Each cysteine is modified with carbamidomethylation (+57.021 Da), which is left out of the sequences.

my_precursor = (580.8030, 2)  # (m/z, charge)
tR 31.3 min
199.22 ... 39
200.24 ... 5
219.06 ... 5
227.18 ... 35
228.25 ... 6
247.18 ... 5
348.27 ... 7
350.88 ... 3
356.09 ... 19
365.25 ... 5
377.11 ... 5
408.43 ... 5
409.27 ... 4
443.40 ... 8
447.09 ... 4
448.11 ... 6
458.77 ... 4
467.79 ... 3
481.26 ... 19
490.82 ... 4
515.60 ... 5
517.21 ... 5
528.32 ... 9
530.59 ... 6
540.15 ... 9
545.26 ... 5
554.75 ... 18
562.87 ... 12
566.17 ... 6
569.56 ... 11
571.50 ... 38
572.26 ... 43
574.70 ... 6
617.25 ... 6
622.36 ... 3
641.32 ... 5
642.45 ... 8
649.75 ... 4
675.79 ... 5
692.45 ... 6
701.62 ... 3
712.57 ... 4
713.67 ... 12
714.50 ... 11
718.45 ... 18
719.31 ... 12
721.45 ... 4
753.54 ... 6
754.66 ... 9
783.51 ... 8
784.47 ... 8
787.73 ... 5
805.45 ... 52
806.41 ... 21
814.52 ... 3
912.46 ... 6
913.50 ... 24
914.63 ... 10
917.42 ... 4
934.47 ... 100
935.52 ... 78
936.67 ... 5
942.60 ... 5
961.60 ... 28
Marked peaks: 199.22 [a2] | 227.18 [b2] | 443.40 [b4] | 467.79 [y8(2+)] | 718.45 [y6] | 753.54 [b6] | 805.45 [y7] | 806.41 [y7 13C] | 917.42 [y8-NH3] | 934.47 [y8]
Interpretation: LLESFYGGFK
Match confidence: confident, 99%
Chemical formula: C57H81N11O15
Calculated mass: 1159.5914 Da
Precursor mass error: +0.1 ppm
Share of listed intensity explained: 34%
Bond coverage: 4 of 9
From protein: DNA topoisomerase 1 (topA, A0AAC9QXI7)
Organism: Eubacterium limosum
Order not fixed by the main ion series: F5-Y6, G7-K10

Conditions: Sample from Eubacterium limosum. The study asks which enzymes let the human gut acetogen Eubacterium limosum demethylate proline betaine to N-methyl proline. Cells grown on defined medium with proline betaine were profiled by proteomics, and the proteomes were compared with lactate-grown cells to find the proline betaine:tetrahydrofolate methyltransferase system. Digest: trypsin. Source instrument: Orbitrap Fusion. Fragment tolerance: 0.5 m/z.